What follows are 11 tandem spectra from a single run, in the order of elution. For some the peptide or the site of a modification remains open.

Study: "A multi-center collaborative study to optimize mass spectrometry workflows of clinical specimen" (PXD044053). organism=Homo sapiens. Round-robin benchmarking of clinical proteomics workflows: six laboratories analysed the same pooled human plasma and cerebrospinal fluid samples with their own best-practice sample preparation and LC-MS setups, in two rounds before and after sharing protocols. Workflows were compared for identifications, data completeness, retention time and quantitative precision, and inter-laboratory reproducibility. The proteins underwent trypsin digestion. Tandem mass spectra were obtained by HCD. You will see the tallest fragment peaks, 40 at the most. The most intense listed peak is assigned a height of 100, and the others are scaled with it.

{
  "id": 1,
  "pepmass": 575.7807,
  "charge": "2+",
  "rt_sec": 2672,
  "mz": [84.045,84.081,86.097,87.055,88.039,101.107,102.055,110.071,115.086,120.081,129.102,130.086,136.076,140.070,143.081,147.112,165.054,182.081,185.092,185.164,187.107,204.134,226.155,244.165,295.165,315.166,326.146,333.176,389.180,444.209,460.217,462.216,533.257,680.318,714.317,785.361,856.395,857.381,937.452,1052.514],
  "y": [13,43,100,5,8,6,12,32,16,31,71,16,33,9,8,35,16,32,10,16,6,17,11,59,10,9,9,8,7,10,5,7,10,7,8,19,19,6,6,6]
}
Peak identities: 182.081 (y1), 295.165 (y2), 326.146 (b3), 714.317 (b6), 785.361 (b7), 856.395 (b8), 389.180 (internal PYQ), 460.217 (internal PYQA), 84.045 (imm Q-NH3), 86.097 (imm L/I), 110.071 (imm H), 136.076 (imm Y)
Leading candidate: TSHPYQAALY, firm

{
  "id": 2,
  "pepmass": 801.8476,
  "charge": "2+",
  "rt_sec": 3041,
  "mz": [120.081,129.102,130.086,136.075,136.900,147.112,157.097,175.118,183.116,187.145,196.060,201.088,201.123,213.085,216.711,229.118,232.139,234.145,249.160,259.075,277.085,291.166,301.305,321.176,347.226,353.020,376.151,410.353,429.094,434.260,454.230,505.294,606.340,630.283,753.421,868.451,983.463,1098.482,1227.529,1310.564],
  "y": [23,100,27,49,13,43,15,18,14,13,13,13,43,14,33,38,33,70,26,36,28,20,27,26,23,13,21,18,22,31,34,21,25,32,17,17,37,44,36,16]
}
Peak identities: 147.112 (y1), 234.145 (y2), 347.226 (y3), 434.260 (y4), 505.294 (y5), 606.340 (y6), 753.421 (y7), 868.451 (y8), 983.463 (y9), 1098.482 (y10), 1227.529 (y11), 229.118 (b2), 376.151 (b3), 129.102 (y1-H2O), 130.086 (y1-NH3), 1310.564 (y12-CH4SO), 201.123 (a2), 259.075 (internal EM(+15.99)-H2O), 277.085 (internal EM(+15.99)), 120.081 (imm F)
Leading candidate: VEM(+15.99)EDDDFTASLSK, firm

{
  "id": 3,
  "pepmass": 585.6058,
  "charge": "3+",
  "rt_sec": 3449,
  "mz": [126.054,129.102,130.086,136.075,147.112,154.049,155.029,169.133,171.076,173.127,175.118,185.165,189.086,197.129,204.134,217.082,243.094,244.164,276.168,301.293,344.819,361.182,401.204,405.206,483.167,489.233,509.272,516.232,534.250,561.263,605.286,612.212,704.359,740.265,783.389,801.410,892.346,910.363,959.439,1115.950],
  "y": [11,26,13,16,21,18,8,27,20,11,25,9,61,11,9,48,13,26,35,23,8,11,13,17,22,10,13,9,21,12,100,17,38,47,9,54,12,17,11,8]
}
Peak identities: 175.118 (y1), 276.168 (y2), 405.206 (y3), 534.250 (y4), 605.286 (y5), 704.359 (y6), 801.410 (y7), 401.204 (y7²⁺), 217.082 (b2), 483.167 (b4), 612.212 (b5), 740.265 (b6), 516.232 (y4-H2O), 783.389 (y7-H2O), 189.086 (a2), 169.133 (internal PV-CO), 197.129 (internal PV)
Leading candidate: SELEEQLTPVAEETR and an aluminium ion in place of three protons (+23.958 Da), position not fixed by the fragments, good

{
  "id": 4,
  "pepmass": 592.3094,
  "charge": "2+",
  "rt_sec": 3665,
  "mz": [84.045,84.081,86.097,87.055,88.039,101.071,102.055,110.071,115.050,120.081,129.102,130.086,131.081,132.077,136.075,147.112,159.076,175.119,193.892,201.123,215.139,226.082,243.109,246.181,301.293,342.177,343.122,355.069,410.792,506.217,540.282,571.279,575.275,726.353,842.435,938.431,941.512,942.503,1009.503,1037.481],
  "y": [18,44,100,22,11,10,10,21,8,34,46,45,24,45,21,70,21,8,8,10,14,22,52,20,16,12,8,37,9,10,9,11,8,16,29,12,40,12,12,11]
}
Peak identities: 147.112 (y1), 246.181 (y2), 571.279 (y5), 941.512 (y8), 243.109 (b2), 938.431 (b8), 129.102 (y1-H2O), 130.086 (y1-NH3), 226.082 (b2-NH3), 87.055 (a1), 84.045 (imm E-H2O), 84.081 (imm K-NH3), 86.097 (imm L/I), 88.039 (imm D), 101.071 (imm Q), 102.055 (imm E), 110.071 (imm H)
Leading candidate: NQKLEDH(+15.99)GVK, speculative

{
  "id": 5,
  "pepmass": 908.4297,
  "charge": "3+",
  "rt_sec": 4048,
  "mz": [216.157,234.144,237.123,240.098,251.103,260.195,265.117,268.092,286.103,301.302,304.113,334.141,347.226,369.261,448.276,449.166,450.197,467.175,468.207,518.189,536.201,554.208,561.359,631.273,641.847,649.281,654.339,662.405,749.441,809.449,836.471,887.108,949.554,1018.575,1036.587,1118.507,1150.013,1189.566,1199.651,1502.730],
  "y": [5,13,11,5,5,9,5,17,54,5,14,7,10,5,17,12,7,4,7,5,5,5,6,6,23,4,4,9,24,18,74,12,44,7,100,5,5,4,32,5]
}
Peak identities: 260.195 (y2), 1189.566 (y9), 369.261 (b3), 809.449 (b7), 1150.013 (b19-H2O²⁺)
Leading candidate: LVRPEVDVM(+15.99)C(+57.02)TAFH(+57.02)DNEETFLK, speculative; else LVRPEVDVM(+15.99)C(+57.02)TAFHDNE(+57.02)ETFLK, speculative; else LVRPEVDVM(+15.99)C(+57.02)TAFHDNEE(+57.02)TFLK, speculative

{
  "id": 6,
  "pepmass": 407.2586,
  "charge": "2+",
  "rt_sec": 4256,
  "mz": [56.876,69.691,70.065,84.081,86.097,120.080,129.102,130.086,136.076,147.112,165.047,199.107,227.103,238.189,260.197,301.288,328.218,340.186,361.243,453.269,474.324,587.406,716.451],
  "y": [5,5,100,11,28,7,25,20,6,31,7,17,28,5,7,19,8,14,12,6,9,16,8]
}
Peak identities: 147.112 (y1), 260.197 (y2), 361.243 (y3), 474.324 (y4), 587.406 (y5), 716.451 (y6), 227.103 (b2), 340.186 (b3), 453.269 (b4), 129.102 (y1-H2O), 130.086 (y1-NH3), 199.107 (a2), 70.065 (imm P), 84.081 (imm K-NH3), 86.097 (imm L/I)
Leading candidate: PEILTLK, firm

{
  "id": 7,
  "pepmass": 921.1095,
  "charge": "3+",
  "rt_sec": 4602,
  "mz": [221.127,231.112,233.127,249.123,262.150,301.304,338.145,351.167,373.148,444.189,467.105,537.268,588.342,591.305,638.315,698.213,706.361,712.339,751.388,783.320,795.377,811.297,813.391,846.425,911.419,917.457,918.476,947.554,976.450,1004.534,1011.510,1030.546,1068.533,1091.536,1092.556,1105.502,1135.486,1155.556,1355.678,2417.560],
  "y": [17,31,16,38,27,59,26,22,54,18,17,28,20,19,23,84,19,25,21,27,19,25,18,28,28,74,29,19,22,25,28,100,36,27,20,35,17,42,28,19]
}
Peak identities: 351.167 (y3), 537.268 (y5), 638.315 (y6), 751.388 (y7), 1011.510 (y9), 1068.533 (y10), 1155.556 (y11), 1355.678 (y13), 338.145 (b3), 712.339 (b7), 813.391 (b8), 976.450 (b9), 1105.502 (b10), 1004.534 (y10-CH4SO), 795.377 (b8-H2O)
Leading candidate: AHELGGFTYETQASLSGPYLTSVM(+15.99)GK selected as M+1, good

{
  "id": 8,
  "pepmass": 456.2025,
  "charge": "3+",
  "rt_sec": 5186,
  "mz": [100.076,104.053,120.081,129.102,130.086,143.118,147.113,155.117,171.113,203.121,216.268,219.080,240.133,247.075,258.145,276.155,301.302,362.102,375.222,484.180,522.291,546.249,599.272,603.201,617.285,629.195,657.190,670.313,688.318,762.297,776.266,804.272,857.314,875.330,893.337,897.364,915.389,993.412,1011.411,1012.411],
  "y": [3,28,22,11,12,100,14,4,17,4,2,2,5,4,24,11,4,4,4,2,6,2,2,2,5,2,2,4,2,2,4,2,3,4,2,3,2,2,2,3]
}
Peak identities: no ion series assigned
Leading candidate: no peptide assigned

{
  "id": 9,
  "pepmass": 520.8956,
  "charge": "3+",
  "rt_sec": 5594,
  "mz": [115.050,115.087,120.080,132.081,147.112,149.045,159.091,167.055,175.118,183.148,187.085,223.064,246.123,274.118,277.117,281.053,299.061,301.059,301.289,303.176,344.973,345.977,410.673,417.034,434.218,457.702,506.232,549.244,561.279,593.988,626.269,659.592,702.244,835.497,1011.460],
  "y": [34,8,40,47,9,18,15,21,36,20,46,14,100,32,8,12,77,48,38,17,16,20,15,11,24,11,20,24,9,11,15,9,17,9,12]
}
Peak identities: 175.118 (y1), 303.176 (y2), 434.218 (y3), 549.244 (y4), 702.244 (y5), 457.702 (y7²⁺), 506.232 (y8²⁺), 274.118 (b2), 246.123 (a2), 277.117 (internal FE), 120.080 (imm F), 159.091 (imm W)
Leading candidate: SWFEPLVEDMQR + an aluminium ion in place of three protons (+23.958 Da) (site open), good

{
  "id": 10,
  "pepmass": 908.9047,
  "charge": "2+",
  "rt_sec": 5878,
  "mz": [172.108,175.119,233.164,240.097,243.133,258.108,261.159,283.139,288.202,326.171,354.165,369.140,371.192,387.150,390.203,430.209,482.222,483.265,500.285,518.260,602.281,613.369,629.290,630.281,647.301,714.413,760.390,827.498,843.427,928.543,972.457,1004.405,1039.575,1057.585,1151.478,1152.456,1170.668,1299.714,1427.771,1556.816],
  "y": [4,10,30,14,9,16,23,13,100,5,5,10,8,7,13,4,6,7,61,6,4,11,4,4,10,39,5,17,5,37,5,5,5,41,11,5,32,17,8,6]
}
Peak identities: 258.108 (b3), 1004.405 (b9), 1151.478 (b10), 240.097 (b3-H2O)
Leading candidate: AGEDPHSFYFPGQFAF, tentative

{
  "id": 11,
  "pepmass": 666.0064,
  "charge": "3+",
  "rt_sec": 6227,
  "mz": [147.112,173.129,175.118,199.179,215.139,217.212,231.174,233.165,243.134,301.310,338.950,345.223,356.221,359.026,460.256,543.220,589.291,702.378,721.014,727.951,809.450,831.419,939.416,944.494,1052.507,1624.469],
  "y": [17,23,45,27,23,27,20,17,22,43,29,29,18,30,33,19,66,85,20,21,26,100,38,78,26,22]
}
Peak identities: 175.118 (y1), 345.223 (y3), 460.256 (y4), 589.291 (y5), 702.378 (y6), 831.419 (y7), 944.494 (y8), 939.416 (b9), 1052.507 (b10), 215.139 (internal LE-CO), 243.134 (internal LE)
Leading candidate: DGPWDSPALILELEDAVR, good